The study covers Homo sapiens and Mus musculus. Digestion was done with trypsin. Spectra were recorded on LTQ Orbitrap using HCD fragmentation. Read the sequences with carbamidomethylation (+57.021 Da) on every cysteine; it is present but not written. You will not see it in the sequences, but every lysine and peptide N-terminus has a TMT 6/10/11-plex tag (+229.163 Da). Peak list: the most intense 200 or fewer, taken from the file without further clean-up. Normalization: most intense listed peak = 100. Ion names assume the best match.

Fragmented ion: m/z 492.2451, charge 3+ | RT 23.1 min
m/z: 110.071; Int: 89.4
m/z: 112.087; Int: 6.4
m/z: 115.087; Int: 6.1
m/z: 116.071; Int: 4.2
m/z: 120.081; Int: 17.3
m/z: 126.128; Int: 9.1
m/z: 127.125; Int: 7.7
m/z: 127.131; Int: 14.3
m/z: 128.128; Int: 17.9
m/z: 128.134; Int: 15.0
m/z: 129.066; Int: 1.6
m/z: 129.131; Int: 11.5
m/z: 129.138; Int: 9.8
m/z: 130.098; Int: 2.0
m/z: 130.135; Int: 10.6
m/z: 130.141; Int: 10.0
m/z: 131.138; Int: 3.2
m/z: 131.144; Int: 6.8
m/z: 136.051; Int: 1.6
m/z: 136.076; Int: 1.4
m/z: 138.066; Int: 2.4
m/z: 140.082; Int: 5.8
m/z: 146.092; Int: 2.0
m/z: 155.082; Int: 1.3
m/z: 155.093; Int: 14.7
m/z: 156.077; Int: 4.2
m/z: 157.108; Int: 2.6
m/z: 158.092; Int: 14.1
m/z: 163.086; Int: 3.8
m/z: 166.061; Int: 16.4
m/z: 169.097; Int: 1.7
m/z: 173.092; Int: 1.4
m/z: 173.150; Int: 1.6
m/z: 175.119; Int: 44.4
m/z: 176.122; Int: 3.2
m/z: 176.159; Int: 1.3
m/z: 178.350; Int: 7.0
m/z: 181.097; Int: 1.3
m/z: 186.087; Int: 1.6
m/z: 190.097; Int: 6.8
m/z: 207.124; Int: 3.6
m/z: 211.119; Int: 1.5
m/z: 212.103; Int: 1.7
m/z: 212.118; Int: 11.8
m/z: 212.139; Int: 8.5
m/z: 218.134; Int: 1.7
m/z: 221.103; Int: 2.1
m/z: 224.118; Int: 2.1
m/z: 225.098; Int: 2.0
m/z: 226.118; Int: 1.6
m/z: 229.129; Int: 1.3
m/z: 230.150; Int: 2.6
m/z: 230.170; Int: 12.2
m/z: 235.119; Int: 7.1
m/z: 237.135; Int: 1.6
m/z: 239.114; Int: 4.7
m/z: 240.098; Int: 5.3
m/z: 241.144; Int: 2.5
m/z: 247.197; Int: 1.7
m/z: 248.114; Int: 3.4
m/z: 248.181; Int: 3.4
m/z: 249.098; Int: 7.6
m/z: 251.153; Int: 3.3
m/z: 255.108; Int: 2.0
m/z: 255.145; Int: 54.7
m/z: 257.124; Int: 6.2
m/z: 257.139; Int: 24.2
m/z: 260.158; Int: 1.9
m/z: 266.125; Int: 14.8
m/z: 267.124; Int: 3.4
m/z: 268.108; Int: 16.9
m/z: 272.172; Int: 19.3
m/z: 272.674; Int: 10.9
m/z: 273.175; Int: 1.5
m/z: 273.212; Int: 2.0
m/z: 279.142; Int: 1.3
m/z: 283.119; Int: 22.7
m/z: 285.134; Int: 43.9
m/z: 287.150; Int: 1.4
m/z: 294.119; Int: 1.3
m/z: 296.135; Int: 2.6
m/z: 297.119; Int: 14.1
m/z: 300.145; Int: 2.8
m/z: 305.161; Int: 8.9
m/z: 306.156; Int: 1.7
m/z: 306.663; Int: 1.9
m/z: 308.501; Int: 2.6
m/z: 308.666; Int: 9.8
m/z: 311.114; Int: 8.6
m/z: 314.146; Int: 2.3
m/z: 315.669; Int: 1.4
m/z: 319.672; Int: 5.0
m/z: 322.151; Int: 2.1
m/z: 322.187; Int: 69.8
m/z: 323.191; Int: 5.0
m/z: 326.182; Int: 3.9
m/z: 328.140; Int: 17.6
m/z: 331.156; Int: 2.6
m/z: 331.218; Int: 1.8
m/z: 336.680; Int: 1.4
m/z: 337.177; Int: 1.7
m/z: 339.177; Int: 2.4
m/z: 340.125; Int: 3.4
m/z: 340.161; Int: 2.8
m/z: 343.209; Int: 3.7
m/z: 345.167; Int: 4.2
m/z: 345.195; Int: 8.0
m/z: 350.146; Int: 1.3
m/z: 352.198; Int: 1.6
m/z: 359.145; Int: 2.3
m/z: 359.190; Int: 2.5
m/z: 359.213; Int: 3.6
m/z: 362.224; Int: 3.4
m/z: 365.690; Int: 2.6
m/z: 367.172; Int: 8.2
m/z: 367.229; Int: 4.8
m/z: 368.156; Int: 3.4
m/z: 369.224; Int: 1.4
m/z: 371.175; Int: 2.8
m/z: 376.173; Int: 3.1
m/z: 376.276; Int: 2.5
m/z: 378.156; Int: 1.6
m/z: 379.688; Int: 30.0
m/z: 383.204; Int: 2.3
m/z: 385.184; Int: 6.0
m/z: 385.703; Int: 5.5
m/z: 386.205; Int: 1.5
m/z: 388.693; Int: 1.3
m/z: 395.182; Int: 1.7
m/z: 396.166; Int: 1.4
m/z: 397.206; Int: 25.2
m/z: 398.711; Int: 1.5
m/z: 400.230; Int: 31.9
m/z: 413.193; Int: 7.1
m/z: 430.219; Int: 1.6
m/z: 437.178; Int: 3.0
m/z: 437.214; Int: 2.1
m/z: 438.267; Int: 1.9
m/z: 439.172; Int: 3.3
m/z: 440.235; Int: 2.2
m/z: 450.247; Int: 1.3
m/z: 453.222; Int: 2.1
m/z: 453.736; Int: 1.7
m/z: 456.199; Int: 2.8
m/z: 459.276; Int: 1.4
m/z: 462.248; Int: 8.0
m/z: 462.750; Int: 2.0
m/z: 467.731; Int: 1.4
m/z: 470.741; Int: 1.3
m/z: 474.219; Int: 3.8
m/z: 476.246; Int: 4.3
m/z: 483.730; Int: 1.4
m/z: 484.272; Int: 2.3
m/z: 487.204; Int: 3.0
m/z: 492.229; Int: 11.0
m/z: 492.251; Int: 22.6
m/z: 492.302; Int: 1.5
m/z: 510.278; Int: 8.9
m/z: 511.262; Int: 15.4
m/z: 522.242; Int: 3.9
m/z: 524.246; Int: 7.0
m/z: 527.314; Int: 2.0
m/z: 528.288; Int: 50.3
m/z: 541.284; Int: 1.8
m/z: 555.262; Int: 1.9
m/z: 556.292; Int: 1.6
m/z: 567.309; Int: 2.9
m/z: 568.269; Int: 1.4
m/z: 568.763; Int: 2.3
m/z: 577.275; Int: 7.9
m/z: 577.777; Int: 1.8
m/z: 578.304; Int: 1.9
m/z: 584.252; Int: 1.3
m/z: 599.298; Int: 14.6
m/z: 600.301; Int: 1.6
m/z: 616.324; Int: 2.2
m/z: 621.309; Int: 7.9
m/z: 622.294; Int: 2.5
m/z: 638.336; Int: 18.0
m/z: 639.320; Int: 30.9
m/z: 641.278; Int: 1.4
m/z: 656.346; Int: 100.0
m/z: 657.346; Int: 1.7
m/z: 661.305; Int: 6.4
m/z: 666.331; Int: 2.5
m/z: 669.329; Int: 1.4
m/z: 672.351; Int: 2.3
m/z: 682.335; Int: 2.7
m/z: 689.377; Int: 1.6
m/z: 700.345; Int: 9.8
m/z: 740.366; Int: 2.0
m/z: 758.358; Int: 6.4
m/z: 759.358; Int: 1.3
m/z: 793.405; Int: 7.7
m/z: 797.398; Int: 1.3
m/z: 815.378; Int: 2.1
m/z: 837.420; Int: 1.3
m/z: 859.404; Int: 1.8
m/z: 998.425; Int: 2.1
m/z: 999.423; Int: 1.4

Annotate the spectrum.
ion	m/z
y1	175.119
y2	322.187
y3	437.214
y4	524.246
y5	661.305
y5^2+	331.156
y6	758.358
y7	859.404
b1	345.195
b2^2+	251.153
b3	616.324
b3^2+	308.666
b4^2+	359.190
b6^2+	476.246
b8^2+	577.275
y1-18	157.108
y1-17	158.092
y2-17	305.161
y5-18^2+	322.151
b2-17	484.272
b3-17	599.298
b4-17	700.345
b5-17	797.398
b5-18^2+	398.711
b6-17^2+	467.731
b8-18^2+	568.269
b8-17^2+	568.763
int(HSD)	340.125
int(PHSD)	437.178
Imm-H	110.071
Imm-R-17	112.087
Imm-F	120.081
whole tag	230.170
reporter ion	126.128
reporter ion	127.125
reporter ion	127.131
reporter ion	128.128
reporter ion	128.134
reporter ion	129.131
reporter ion	129.138
reporter ion	130.135
reporter ion	130.141
reporter ion	131.138
reporter ion	131.144
y1 13C	176.122
y2 13C	323.191
b8^2+ 13C	577.777
b3-17 13C	600.301
y6 13C	759.358

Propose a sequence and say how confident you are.
  DRDTPHSDFR - very high

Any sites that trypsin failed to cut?
Number missed: 1, directly after R2.

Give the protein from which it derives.
RNA-binding protein 6 (RBM6, P78332, Homo sapiens), residues 249 to 258.

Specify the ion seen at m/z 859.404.
That's y7 at m/z 859.404, in other words the last 7 residues (TPHSDFR), charge 1+.